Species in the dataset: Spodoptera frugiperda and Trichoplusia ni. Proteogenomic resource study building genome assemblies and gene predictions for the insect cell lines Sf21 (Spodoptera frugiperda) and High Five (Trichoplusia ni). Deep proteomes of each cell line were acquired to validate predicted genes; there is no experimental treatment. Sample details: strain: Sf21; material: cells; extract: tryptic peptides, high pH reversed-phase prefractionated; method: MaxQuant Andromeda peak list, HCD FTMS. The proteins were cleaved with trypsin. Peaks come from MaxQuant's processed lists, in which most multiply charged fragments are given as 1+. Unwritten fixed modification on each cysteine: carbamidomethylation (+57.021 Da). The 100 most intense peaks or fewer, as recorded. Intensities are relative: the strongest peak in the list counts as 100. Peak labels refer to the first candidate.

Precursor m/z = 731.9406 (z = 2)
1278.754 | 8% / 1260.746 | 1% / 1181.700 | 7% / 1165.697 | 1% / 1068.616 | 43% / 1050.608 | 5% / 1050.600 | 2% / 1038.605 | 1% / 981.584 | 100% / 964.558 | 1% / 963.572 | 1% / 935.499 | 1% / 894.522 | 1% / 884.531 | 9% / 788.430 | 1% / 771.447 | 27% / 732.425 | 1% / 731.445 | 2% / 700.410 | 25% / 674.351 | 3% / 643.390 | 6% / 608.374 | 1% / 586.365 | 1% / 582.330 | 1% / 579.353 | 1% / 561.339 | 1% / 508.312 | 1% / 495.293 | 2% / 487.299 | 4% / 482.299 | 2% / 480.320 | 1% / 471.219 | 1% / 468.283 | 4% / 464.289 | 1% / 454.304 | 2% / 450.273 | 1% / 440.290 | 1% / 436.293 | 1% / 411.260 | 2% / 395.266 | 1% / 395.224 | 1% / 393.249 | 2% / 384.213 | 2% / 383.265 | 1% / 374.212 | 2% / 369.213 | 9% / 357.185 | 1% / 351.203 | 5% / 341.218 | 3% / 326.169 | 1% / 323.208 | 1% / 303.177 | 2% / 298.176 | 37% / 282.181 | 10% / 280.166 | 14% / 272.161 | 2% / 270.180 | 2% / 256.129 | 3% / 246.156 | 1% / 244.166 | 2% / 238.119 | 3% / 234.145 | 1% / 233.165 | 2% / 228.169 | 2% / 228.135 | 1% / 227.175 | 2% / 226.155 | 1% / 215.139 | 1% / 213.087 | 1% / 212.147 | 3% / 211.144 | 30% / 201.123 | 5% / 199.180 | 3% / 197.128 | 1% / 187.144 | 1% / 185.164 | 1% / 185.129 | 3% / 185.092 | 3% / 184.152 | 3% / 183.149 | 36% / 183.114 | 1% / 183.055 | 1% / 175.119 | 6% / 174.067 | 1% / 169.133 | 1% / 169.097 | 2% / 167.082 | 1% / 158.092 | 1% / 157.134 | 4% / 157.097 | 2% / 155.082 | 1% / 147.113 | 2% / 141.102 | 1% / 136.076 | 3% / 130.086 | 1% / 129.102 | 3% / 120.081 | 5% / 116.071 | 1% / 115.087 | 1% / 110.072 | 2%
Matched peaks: {"175.119": "y1", "246.156": "y2", "303.177": "y3", "374.212": "y4", "487.299": "y5", "586.365": "y6", "643.390": "y7", "700.410": "y8", "771.447": "y9", "884.531": "y10", "981.584": "y11", "1068.616": "y12", "1181.700": "y13", "1278.754": "y14", "185.129": "b2", "282.181": "b3", "395.266": "b4", "482.299": "b5", "579.353": "b6", "158.092": "y1-17", "357.185": "y4-17", "964.558": "y11-17", "1050.608": "y12-18", "1260.746": "y14-18", "464.289": "b5-18", "561.339": "b6-18", "157.134": "a2", "454.304": "a5", "129.102": "int(GV-28)", "141.102": "int(AP-28)", "157.097": "int(GV)", "167.082": "int(SP-18)", "169.097": "int(AP)", "183.114": "int(LS-18)", "183.149": "int(PL-28)", "185.092": "int(SP)", "201.123": "int(LS)", "211.144": "int(PL)", "270.180": "int(GVL)", "280.166": "int(PLS-18)", "298.176": "int(PLS)", "341.218": "int(GVLA)", "369.213": "int(APLS)", "411.260": "int(LSPL)", "495.293": "int(PLAGGV)", "508.312": "int(PLSPL)", "184.152": "int(PL-28) 13C", "212.147": "int(PL) 13C"}
Sequence: LAPLSPLAGGVLAGAR [confident, 99%]
Modified residues: none; Precursor error: -0.1 ppm; Intensity explained: 84%; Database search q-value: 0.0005; Residues the ladder does not order: L1-A2